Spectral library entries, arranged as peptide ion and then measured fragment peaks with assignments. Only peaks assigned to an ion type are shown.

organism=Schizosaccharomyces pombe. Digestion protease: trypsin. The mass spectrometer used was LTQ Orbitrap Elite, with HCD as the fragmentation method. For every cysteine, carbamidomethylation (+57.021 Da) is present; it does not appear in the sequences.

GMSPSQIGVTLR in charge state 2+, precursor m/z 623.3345
[157.097, 0.046] [internal GV];
[161.074, 0.159] [a2+];
[175.119, 0.038] [y1+];
[185.092, 0.074] [internal SP];
[189.069, 0.249] [b2+];
[216.097, 0.014] [internal SQ];
[248.107, 0.013] [a3+];
[254.113, 0.020] [internal SPS-H2O];
[258.090, 0.019] [b3-H2O+];
[272.124, 0.018] [internal SPS];
[276.101, 0.167] [b3+];
[288.202, 0.028] [y2+];
[295.140, 0.033] [internal PSQ-H2O];
[313.150, 0.070] [internal PSQ];
[355.143, 0.015] [b4-H2O+];
[384.741, 0.015] [y7-H2O++];
[389.250, 0.140] [y3+];
[393.746, 0.013] [y7++];
[400.182, 0.046] [internal SPSQ];
[426.234, 0.042] [internal PSQI];
[428.255, 0.025] [y8-H2O++];
[437.260, 0.018] [y8++];
[460.185, 0.012] [b5+];
[476.782, 0.036] [y9-H2O++];
[477.277, 0.058] [y9-NH3++];
[485.787, 1.000] [y9++];
[488.318, 0.040] [y4+];
[520.298, 0.248] [y10-H2O++];
[529.303, 0.586] [y10++];
[545.340, 0.490] [y5+];
[582.321, 0.012] [internal PSQIGV];
[588.244, 0.018] [b6+];
[614.330, 0.098] [p-H2O++];
[658.424, 0.247] [y6+];
[673.335, 0.012] [a7+];
[683.313, 0.020] [b7-H2O+];
[684.307, 0.025] [b7-NH3+];
[701.328, 0.040] [b7+];
[769.449, 0.012] [y7-NH3+];
[786.483, 0.125] [y7+];
[856.496, 0.013] [y8-NH3+];
[857.411, 0.015] [b9+];
[873.517, 0.176] [y8+];
[970.567, 0.456] [y9+];
[1057.599, 0.167] [y10+]
Match confidence: very strong, 99%

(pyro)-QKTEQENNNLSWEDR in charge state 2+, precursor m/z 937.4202
[175.119, 0.250] [y1+];
[240.135, 0.123] [b2+];
[290.145, 0.199] [y2+];
[323.173, 0.051] [b3-H2O+];
[341.182, 0.046] [b3+];
[419.188, 0.238] [y3+];
[442.231, 0.052] [a4+];
[452.217, 0.069] [b4-H2O+];
[470.226, 0.172] [b4+];
[581.255, 0.069] [b5-NH3+];
[598.283, 0.123] [b5+];
[605.266, 0.258] [y4+];
[692.299, 0.566] [y5+];
[710.304, 0.050] [b6-NH3+];
[727.324, 0.128] [b6+];
[805.381, 0.167] [y6+];
[809.352, 0.039] [y13-NH3++];
[841.367, 0.080] [b7+];
[919.429, 0.199] [y7+];
[928.415, 0.409] [p-H2O++];
[928.908, 1.000] [p-NH3++];
[955.403, 0.068] [b8+];
[1033.466, 0.184] [y8+];
[1052.415, 0.047] [b9-NH3+];
[1069.445, 0.081] [b9+];
[1130.473, 0.049] [y9-NH3+];
[1147.508, 0.314] [y9+];
[1165.499, 0.087] [b10-NH3+];
[1182.534, 0.149] [b10+];
[1252.528, 0.062] [b11-NH3+];
[1269.572, 0.055] [b11+];
[1276.546, 0.240] [y10+];
[1404.603, 0.209] [y11+];
[1584.675, 0.063] [b13+];
[1634.692, 0.049] [y13+];
[1699.728, 0.122] [b14+]
Match confidence: very strong, 99%

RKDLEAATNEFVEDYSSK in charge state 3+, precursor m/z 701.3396
[120.081, 0.124] [imm F];
[216.098, 0.117] [internal TN];
[234.145, 0.087] [y2+];
[244.092, 0.064] [internal NE];
[321.177, 0.132] [y3+];
[345.139, 0.079] [internal TNE];
[357.200, 0.119] [b6++];
[392.719, 0.188] [b7++];
[414.193, 0.067] [y7++];
[434.237, 0.214] [b8-H2O++];
[443.243, 0.193] [b8++];
[484.238, 0.151] [y4+];
[487.729, 0.096] [y8++];
[491.262, 0.099] [b9-H2O++];
[491.754, 0.156] [b9-NH3++];
[500.264, 0.251] [b9++];
[555.781, 0.150] [b10-H2O++];
[556.272, 0.239] [b10-NH3++];
[564.785, 0.870] [b10++];
[599.266, 0.263] [y5+];
[609.269, 0.052] [y10++];
[629.312, 0.061] [b11-H2O++];
[629.810, 0.172] [b11-NH3++];
[638.319, 0.415] [b11++];
[642.353, 0.106] [b5+];
[679.342, 0.093] [b12-NH3++];
[687.848, 0.113] [b12++];
[695.336, 0.390] [p-H2O+++];
[695.667, 0.752] [p-NH3+++];
[710.296, 0.073] [y6-H2O+];
[713.396, 0.166] [b6+];
[728.309, 0.895] [y6+];
[752.377, 0.083] [b13++];
[784.431, 0.359] [b7+];
[809.890, 0.072] [b14++];
[827.377, 1.000] [y7+];
[885.478, 0.242] [b8+];
[974.445, 0.913] [y8+];
[999.527, 0.095] [b9+];
[1103.488, 0.344] [y9+];
[1128.557, 0.189] [b10+];
[1217.529, 0.289] [y10+]
Match confidence: very strong, 99%